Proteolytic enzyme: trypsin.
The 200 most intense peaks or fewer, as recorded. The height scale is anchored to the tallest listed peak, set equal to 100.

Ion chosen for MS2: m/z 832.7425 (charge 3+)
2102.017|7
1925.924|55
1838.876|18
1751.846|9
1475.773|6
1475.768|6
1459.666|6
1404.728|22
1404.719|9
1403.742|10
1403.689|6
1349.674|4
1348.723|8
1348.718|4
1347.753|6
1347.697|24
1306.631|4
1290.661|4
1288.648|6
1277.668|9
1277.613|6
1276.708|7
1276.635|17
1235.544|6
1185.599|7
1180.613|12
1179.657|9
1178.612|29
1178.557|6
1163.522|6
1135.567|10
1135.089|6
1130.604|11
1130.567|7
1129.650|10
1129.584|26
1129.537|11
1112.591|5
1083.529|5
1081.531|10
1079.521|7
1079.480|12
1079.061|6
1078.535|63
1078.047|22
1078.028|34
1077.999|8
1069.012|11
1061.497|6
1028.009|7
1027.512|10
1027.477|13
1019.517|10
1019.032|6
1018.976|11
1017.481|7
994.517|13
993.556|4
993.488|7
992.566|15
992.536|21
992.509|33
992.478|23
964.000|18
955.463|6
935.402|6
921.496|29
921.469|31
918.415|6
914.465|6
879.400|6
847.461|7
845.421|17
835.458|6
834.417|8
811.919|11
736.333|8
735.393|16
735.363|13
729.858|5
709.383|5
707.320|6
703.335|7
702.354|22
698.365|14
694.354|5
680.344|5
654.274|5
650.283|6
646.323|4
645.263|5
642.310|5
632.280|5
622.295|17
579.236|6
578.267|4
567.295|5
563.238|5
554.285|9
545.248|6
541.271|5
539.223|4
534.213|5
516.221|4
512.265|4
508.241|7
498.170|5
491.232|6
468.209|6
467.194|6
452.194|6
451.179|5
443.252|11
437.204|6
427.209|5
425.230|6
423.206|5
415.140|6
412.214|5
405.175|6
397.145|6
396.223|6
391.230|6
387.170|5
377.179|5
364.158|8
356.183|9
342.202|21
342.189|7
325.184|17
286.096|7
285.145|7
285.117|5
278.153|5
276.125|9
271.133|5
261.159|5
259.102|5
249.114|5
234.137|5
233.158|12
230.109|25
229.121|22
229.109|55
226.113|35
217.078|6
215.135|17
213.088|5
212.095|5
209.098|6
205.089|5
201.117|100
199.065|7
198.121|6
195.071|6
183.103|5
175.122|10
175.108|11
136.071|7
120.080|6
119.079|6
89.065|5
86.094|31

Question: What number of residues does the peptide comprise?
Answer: A total of 22 residues.

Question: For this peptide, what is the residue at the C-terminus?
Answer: Arginine, written R.

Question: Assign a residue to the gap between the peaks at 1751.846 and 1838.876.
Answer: Observed 87.030, residue mass 87.032, matched to serine (S).

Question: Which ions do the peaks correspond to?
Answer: y1 +R at 175.122, y5 at 622.295, y6 +L at 735.393, y8 +SV at 921.469, y9 +A at 992.509, y10 +H at 1129.584, y11 +F at 1276.635, y12 +A at 1347.697, y13 +Q at 1475.768, y14++ +F at 811.919, y15 +E at 1751.846, y16 +S at 1838.876, y17 +S at 1925.924, y18++ +Q at 1027.477, y19++ +T at 1078.028, b2 +DL at 229.121, b3 +I at 342.202, b4 +T at 443.252, y4-NH3 at 491.232, y13-NH3++ at 729.858, y18-NH3++ at 1018.976, y19-H2O++ at 1069.012, b5-NH3 at 554.285, int. AFHA at 427.209, imm(L/I) at 86.094, imm(F) at 120.080, y19++ iso1 at 1078.535

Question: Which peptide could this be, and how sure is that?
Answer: DLITQSSEFQAFHASVLNAFDR (prob. 0.99)

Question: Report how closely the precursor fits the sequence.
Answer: The calculated m/z is 832.7433, so the error is -1.0 ppm.

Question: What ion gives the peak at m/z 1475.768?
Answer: m/z 1475.768 is assigned as y13, that is, the last 13 residues (QAFHASVLNAFDR), charge 1+.